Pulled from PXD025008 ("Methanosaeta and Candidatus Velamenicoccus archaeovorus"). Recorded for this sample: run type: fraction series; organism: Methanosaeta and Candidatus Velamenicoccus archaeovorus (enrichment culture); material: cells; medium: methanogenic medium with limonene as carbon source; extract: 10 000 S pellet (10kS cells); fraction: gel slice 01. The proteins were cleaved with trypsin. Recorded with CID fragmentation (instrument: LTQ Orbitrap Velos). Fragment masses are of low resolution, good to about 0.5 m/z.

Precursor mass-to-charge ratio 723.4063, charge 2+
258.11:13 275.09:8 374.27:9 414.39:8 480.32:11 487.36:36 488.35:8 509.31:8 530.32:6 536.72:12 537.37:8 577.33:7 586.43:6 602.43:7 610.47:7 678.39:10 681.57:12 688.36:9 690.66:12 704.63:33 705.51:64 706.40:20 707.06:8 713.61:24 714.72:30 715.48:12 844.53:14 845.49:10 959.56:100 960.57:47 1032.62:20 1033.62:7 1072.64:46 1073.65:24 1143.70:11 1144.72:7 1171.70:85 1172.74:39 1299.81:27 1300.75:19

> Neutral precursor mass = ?
With 1.00728 as the proton mass, (m/z − 1.00728) × 2 = 1444.798 Da.

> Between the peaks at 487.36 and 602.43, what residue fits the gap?
The match is aspartate (D): gap 115.07, residue mass 115.03.

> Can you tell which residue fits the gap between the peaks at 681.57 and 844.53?
The two peaks differ by 162.96; this matches tyrosine (Y), residue mass 163.06.

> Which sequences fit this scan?
GLSRPVAYDIVQK
Confidence in the match: 99%
Other candidates: n/a

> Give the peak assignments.
- 258.11: b3
- 275.09: y2
- 374.27: y3
- 414.39: b4
- 480.32: b9^2+
- 487.36: y4
- 488.35: y4 isotope
- 577.33: b11-18^2+
- 602.43: y5
- 610.47: b6
- 681.57: b7
- 714.72: precursor-18^2+
- 844.53: b8
- 845.49: b8 isotope
- 959.56: b9
- 960.57: b9 isotope
- 1032.62: y9
- 1033.62: y9 isotope
- 1072.64: b10
- 1073.65: b10 isotope
- 1143.70: a11
- 1171.70: b11
- 1172.74: b11 isotope
- 1299.81: b12
- 1300.75: b12 isotope

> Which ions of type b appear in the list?
b3, b4, b6, b7, b8, b9, b10, b11 and b12.

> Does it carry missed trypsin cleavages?
Zero missed sites.